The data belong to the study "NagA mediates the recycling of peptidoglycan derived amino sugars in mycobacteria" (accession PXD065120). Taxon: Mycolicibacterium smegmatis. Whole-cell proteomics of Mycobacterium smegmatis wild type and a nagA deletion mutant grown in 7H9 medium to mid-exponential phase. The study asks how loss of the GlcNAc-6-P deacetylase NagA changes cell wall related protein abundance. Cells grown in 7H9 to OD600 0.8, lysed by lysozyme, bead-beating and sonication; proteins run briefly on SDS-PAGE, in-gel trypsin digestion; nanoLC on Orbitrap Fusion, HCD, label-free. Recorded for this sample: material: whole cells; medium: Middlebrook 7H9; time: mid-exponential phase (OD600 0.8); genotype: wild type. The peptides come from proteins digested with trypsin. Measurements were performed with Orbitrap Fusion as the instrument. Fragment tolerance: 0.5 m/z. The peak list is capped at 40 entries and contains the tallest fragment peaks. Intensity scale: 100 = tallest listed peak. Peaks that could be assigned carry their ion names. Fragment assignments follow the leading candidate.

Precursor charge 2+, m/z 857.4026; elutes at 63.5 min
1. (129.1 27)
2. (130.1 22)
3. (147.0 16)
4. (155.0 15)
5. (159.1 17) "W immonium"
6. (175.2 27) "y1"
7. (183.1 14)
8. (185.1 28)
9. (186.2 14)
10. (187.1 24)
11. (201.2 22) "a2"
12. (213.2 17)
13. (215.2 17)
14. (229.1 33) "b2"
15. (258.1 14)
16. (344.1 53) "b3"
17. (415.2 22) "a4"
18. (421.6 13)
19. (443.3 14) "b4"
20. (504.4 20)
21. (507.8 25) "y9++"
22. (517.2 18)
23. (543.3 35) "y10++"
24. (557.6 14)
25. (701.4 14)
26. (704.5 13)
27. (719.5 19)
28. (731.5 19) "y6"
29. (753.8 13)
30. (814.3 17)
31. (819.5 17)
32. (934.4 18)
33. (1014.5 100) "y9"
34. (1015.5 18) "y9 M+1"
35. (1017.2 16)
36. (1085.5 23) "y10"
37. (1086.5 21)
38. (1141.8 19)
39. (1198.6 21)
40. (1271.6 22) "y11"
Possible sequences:
* DLDVWAPGEHNGTFR (prob. 99%)
PTMs: none
Precursor mass error: -0.0 ppm
Share of listed intensity explained: 48%
Cleavages seen: 7 of 14
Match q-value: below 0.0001
Taxon: Mycolicibacterium smegmatis
Neutral mass: 1712.791 Da
Order not shown by the fragments: D1-L2, P7-E9, H10-F14